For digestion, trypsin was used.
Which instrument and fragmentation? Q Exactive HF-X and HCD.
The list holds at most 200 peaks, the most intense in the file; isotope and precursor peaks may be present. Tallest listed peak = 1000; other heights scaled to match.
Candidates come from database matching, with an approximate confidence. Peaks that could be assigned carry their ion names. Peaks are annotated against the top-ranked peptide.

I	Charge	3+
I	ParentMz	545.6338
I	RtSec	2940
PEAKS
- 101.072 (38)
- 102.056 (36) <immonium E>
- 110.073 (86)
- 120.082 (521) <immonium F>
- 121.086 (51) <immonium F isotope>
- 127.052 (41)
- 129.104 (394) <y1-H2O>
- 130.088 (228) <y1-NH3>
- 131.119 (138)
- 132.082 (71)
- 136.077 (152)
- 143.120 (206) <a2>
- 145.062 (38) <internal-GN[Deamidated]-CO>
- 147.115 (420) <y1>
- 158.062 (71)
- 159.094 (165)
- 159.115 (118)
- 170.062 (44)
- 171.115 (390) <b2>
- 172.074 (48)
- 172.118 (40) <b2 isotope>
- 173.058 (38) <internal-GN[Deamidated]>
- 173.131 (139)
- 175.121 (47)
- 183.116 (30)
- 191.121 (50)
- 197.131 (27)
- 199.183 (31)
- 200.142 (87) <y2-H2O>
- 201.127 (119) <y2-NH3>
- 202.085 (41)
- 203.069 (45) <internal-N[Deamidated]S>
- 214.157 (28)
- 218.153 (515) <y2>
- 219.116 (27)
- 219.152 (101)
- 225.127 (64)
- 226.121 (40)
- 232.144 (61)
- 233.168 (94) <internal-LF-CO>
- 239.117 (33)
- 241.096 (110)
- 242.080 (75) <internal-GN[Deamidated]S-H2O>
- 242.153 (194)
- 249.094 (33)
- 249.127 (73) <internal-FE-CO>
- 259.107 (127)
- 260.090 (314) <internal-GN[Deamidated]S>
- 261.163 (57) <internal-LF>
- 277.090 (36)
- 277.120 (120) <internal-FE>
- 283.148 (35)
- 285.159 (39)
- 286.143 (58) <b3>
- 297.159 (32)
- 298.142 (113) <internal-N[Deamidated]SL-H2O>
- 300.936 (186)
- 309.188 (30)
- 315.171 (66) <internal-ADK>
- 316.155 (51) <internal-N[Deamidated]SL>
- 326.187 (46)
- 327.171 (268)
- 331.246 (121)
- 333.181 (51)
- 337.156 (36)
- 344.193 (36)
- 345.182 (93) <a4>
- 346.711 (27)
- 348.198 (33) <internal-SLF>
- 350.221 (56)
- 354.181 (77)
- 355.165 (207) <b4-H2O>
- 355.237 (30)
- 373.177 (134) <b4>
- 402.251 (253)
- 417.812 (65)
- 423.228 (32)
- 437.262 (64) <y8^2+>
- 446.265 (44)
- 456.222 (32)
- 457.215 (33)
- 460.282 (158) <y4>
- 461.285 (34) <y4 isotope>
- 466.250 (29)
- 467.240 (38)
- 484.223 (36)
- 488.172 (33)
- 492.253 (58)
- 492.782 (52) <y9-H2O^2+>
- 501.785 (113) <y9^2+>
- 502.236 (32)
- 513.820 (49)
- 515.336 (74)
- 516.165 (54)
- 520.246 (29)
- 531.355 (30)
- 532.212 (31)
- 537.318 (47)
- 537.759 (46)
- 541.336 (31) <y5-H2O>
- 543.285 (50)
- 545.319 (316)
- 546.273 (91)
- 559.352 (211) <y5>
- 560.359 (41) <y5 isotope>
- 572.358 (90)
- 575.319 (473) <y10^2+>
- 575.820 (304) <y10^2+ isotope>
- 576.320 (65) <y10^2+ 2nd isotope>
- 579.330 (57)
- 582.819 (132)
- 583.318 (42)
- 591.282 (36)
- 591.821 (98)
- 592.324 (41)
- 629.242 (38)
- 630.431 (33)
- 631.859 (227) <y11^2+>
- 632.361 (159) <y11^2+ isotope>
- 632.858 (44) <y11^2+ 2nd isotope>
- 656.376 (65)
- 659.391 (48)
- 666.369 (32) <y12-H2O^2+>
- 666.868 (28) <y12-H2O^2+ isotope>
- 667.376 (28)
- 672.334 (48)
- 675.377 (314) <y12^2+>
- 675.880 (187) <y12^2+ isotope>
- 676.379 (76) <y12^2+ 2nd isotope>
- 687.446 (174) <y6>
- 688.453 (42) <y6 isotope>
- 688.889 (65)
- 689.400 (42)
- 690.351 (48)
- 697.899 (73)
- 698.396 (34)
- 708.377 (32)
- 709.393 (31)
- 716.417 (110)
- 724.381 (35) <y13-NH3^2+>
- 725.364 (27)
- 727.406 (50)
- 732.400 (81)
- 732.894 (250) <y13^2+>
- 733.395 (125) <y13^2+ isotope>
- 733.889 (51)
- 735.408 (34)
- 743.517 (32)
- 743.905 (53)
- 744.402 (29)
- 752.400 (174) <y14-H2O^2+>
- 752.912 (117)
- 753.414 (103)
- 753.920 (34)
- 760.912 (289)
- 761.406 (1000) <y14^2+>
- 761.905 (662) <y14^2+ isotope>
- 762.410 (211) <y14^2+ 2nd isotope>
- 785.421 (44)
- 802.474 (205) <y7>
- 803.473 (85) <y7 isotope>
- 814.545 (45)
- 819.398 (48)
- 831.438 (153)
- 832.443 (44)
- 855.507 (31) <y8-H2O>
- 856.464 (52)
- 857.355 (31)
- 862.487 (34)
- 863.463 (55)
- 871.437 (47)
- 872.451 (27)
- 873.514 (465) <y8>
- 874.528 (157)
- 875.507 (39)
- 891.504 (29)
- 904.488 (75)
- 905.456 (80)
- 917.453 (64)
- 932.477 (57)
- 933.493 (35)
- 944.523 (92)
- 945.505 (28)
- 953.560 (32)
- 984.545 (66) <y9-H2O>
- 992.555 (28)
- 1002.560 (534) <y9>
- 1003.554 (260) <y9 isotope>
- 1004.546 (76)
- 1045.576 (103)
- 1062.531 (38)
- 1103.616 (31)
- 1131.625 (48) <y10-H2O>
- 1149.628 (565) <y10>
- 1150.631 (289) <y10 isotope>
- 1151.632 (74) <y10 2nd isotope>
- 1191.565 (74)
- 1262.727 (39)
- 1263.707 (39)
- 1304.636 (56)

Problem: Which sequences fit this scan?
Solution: IGN[Deamidated]SLFEADKVELAK (prob. 99%)